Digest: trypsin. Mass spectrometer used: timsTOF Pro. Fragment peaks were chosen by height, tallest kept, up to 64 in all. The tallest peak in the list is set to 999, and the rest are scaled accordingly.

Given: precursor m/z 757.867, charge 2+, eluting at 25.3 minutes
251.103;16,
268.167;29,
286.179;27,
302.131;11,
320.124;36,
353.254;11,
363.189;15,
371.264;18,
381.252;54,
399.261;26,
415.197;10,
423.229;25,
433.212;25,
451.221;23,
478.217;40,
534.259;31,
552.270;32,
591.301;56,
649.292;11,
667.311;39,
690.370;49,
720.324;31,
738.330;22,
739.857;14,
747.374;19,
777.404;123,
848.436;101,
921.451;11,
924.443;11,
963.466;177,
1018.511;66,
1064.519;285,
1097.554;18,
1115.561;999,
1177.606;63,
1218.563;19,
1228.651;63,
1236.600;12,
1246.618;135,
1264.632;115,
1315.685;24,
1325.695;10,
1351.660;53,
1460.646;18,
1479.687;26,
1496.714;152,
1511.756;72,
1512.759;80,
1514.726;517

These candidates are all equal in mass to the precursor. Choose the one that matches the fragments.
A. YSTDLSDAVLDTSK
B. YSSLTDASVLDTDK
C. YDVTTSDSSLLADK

Which one? B, YSSLTDASVLDTDK. Compare the matched b and y ions: 4 for A, 16 for B and 2 for C.

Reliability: firm
Annotation: 251.10 b_2, 320.12 b_3-H2O, 363.19 y_3, 423.23 a_4, 433.21 b_4-H2O, 451.22 b_4, 478.22 y_4, 534.26 b_5-H2O, 552.27 b_5, 591.30 y_5, 649.29 b_6-H2O, 690.37 y_6, 720.32 b_7-H2O, 738.33 b_7, 777.40 y_7, 848.44 y_8, 924.44 b_9, 963.47 y_9, 1064.52 y_10, 1177.61 y_11, 1246.62 y_12-H2O, 1264.63 y_12, 1351.66 y_13, 1514.73 prec
Probably co-isolated: VVSIPPSGNVQNFR [z=2] - 286.18 b_3, 399.26 b_4, 1018.51 y_9, 1115.56 y_10, 1228.65 y_11, 1315.69 y_12